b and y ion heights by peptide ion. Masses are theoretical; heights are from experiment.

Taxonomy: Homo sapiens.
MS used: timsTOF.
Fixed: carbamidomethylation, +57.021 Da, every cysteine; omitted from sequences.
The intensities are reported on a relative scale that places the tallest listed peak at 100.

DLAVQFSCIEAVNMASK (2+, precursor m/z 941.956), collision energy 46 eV
229.118 53 b2
234.145 43 y2
300.155 53 b3
399.224 49 b4
527.282 28 b5
550.265 100 y5
649.334 47 y6
674.351 40 b6
720.371 42 y7
761.383 48 b7
849.413 54 y8
921.413 54 b8
962.498 36 y9
1122.528 18 y10
1209.560 49 y11
1356.629 41 y12
1484.687 51 y13

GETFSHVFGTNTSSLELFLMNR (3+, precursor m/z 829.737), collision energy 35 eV
289.162 18 y2
420.202 27 y3
533.286 49 y4
589.267 20 b11²⁺
639.791 42 b12²⁺
680.355 15 y5
712.864 31 y12²⁺
726.823 20 b14²⁺
758.347 33 b7
793.439 100 y6
847.886 43 b16²⁺
904.429 24 b17²⁺
905.415 22 b8
922.482 41 y7
977.963 23 b18²⁺
983.496 20 y17²⁺
1035.566 27 y8
1063.484 18 b10
1122.598 17 y9
1209.630 4 y10

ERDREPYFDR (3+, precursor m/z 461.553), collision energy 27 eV
286.151 32 b2
290.146 18 y2
343.664 41 b5²⁺
349.169 26 y5²⁺
401.178 46 b3
437.214 100 y3
473.723 36 b7²⁺
491.741 40 y7²⁺
547.257 29 b8²⁺
549.254 20 y8²⁺
557.279 39 b4
600.278 51 y4
604.770 44 b9²⁺
627.305 19 y9²⁺
697.330 57 y5
826.373 3 y6

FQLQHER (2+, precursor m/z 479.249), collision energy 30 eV
276.134 28 b2
304.162 23 y2
389.218 35 b3
441.220 71 y3
517.277 25 b4
569.279 74 y4
654.336 25 b5
682.363 100 y5
810.422 34 y6

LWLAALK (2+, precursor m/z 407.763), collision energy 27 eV
260.197 100 y2
331.234 19 y3
402.271 96 y4
413.255 52 b3
515.355 74 y5
701.434 54 y6

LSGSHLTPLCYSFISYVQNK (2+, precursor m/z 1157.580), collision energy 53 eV
389.214 46 y3
488.283 100 y4
595.320 49 b6
651.346 55 y5
696.367 56 b7
738.378 69 y6
851.462 17 y7
1066.535 32 b10
1408.657 63 y11

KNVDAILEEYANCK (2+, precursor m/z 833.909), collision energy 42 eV
421.186 92 y3
492.223 89 y4
528.278 100 b5
641.362 54 b6
655.287 28 y5
754.446 10 b7
784.329 98 y6
883.488 29 b8
913.372 56 y7
1139.540 98 y9